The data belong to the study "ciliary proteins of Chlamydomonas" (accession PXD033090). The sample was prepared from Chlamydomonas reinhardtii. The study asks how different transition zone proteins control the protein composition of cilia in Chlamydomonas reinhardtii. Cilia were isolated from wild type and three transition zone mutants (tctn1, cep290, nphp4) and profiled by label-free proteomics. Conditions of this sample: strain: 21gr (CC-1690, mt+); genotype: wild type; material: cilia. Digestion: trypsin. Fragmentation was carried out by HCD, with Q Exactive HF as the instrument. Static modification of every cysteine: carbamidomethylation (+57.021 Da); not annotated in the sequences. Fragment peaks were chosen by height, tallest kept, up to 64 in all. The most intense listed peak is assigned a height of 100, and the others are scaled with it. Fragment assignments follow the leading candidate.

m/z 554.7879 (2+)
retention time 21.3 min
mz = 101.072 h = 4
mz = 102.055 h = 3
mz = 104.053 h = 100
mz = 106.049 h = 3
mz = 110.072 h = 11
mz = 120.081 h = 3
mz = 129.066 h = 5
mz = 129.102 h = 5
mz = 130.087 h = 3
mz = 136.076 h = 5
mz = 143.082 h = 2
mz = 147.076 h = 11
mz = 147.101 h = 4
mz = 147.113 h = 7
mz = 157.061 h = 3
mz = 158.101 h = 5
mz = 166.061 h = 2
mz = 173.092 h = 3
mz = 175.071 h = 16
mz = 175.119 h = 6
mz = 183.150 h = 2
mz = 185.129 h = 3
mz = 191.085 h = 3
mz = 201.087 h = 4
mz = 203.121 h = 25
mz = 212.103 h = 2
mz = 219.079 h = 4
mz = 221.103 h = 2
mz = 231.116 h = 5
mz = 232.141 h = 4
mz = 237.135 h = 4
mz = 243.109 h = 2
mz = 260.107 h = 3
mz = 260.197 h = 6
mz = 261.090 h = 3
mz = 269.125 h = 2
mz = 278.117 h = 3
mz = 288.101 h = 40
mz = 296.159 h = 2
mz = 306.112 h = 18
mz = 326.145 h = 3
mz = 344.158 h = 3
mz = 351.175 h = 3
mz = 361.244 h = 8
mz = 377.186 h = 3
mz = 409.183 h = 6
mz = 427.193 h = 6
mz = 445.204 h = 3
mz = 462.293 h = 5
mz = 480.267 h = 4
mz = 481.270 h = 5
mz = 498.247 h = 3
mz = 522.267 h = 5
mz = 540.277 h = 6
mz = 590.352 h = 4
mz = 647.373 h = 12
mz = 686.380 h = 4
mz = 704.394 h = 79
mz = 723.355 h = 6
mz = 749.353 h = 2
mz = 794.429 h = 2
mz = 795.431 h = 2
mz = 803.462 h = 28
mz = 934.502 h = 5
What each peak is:
147.113 y1
260.197 y2
361.244 y3
462.293 y4
590.352 y6
647.373 y7
704.394 y8
803.462 y9
934.502 y10
175.071 b2
306.112 b3
129.102 y1-H2O
130.087 y1-NH3
686.380 y8-H2O
157.061 b2-H2O
288.101 b3-H2O
147.076 a2
278.117 a3
101.072 int. GA-CO
129.066 int. GA
173.092 int. AT
191.085 int. SM-CO
203.121 int. MV-CO
219.079 int. SM
231.116 int. MV
243.109 int. GGGA
104.053 imm M
Call: SSMVGGGATTLK (firm, 99%)
Mods: none
Elemental formula: C45H81N13O17S
Theoretical neutral mass: 1107.5594 Da
Precursor error: +1.7 ppm
Matched intensity: 75%
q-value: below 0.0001